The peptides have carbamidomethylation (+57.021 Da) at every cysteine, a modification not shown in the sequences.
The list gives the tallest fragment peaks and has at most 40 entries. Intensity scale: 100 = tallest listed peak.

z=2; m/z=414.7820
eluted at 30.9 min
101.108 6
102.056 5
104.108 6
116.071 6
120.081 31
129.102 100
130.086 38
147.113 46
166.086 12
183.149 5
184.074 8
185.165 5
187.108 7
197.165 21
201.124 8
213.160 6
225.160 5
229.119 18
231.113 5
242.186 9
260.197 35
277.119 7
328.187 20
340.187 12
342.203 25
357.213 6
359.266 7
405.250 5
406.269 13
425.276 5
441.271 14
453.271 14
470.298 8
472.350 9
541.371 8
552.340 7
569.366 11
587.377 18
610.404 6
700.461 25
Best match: unidentified
Neutral mass: 827.549 Da

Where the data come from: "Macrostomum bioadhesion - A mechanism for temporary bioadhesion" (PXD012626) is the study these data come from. The sample comes from Macrostomum lignano. Proteins were cut into peptides with Lys-N. Acquired on Q Exactive with HCD.